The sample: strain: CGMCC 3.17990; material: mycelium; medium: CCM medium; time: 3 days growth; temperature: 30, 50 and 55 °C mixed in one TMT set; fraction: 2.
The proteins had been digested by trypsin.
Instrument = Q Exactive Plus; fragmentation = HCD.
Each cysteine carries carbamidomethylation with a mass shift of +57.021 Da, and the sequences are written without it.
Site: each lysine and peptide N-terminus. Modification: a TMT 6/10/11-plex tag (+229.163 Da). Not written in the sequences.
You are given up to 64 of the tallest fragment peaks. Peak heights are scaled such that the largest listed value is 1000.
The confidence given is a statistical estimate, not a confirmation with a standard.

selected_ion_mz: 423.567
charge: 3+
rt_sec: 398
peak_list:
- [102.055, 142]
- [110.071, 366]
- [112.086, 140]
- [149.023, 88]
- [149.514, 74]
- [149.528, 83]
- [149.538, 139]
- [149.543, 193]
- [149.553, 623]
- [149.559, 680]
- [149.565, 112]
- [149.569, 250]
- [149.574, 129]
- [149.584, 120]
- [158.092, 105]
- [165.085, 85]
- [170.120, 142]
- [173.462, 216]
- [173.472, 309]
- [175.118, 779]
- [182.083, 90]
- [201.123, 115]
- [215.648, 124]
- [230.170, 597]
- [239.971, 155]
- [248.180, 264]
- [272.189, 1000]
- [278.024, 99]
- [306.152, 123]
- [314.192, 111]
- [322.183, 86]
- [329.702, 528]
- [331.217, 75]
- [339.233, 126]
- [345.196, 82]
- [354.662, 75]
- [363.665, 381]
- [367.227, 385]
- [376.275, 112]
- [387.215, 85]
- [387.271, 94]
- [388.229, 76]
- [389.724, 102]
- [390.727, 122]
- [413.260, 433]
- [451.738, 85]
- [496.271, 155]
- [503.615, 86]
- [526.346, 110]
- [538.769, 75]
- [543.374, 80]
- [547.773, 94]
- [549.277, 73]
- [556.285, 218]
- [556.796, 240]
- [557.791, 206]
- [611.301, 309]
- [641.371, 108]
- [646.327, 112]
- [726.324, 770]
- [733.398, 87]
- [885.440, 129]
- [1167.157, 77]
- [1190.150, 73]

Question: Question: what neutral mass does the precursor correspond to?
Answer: Neutral mass = 3 × (m/z − 1.00728) = 1267.679 Da.

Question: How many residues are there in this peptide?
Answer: Length: 8 residues.

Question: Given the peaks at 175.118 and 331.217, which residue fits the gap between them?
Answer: The separation is 156.099, consistent with arginine (R) at residue mass 156.101.

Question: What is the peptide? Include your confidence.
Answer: HEDDIVRR, probability 99%

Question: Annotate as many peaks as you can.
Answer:
102.06  E immonium
110.07  H immonium
112.09  R-NH3 immonium
158.09  y1-NH3
175.12  y1
215.65  y3²⁺
230.17  tag ion
272.19  y4²⁺
306.15  b3²⁺
314.19  y2-NH3
329.70  y5²⁺
331.22  y2
339.23  a1
354.66  b4-H2O²⁺
363.67  b4²⁺
367.23  b1
387.22  y6²⁺
413.26  y3-NH3
451.74  y7²⁺
496.27  b2
526.35  y4-NH3
543.37  y4
611.30  b3
641.37  y5-NH3
726.32  b4
885.44  y7-NH3